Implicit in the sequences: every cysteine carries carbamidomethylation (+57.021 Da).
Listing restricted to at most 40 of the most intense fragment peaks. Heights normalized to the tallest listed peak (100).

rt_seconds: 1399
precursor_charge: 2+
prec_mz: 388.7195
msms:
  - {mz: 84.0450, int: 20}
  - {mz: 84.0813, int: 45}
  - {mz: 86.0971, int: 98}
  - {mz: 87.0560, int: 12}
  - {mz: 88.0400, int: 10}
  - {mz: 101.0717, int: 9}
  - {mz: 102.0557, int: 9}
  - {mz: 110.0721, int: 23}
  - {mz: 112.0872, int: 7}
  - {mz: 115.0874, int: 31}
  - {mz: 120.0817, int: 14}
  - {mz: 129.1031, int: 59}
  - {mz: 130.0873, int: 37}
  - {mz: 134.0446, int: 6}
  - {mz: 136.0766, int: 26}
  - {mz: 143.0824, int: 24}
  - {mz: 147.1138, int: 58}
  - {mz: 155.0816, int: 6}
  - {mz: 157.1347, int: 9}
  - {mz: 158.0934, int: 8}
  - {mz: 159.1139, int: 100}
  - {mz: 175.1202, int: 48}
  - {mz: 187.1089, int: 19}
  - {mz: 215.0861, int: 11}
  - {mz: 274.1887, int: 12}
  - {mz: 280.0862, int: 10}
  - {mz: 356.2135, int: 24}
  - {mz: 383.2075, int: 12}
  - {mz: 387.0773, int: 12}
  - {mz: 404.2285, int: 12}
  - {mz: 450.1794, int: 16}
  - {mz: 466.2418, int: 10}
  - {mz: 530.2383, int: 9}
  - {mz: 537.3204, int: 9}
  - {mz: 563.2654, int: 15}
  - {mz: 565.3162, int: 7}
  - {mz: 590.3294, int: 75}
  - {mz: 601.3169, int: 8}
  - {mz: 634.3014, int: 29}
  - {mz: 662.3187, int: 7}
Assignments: y1 (175.1202); y3 (404.2285); y5 (590.3294); b2 (187.1089); y1-NH3 (158.0934); a2 (159.1139); imm(Q-NH3) (84.0450); imm(Q) (101.0717); imm(R-NH3) (112.0872)
Candidates, best first:
1. SVSVTQR | unlikely, 35%
2. SVSWGLK | unlikely, 35%
Different peptides fit this precursor.

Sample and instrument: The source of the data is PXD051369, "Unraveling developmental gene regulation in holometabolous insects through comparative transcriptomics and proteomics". In terms of species, the sample is from Bombyx mori. Experimental condition: material: whole animal; time: egg, freshly laid (white); stage: egg. Proteins were digested with trypsin. The mass spectrometer used was Orbitrap Exploris 480, with HCD as the fragmentation method.